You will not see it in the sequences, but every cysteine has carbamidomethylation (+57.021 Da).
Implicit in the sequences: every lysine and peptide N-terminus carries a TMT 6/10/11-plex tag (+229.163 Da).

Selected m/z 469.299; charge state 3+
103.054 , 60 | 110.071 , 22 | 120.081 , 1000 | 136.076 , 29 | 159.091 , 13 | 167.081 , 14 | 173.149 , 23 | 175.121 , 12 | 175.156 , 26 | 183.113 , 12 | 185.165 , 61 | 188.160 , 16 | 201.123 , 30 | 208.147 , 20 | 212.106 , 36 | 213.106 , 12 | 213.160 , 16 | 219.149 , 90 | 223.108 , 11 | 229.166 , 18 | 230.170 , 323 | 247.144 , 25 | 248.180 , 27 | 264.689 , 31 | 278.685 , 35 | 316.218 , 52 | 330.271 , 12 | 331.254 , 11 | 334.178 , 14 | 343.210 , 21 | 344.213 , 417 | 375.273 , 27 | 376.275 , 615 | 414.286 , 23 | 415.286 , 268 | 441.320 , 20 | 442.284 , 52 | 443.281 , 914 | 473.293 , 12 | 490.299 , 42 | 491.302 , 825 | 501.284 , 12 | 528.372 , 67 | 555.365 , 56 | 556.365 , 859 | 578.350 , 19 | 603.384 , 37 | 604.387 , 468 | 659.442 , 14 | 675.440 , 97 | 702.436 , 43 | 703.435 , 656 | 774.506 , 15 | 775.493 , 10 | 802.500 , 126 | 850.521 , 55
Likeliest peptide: NVIFVIDK [99%]
Mods: only the fixed ones | Theoretical neutral mass: 1404.8746 Da | Backbone bonds with an ion: 7 of 7 | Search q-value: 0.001 | Protein: Inter-alpha-trypsin inhibitor heavy chain H4 (ITIH4, Q3T052) | Order taken from the database: none
Labelled peaks: [(376.275, "y1"), (491.302, "y2"), (604.387, "y3"), (850.521, "y5"), (344.213, "b1"), (443.281, "b2"), (556.365, "b3"), (703.435, "b4"), (802.500, "b5"), (473.293, "y2-18"), (316.218, "a1"), (415.286, "a2"), (528.372, "a3"), (675.440, "a4"), (774.506, "a5"), (185.165, "int. VI-28"), (213.160, "int. VI"), (219.149, "int. FV-28"), (247.144, "int. FV"), (120.081, "imm F"), (230.170, "tag ion")]

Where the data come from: Sample organism: Bos taurus. Naturally occurring bovine mastitis was studied by quantifying milk and serum proteome changes in healthy cows, cows with subclinical mastitis and cows with clinical mastitis. Samples from individual cows were TMT sixplex labelled together with a pooled internal standard and analysed by shotgun LC-MS/MS; these runs are the serum sets. Recorded for this sample: material: serum. Digestion of the proteins employed trypsin. The instrument in this experiment was Q Exactive.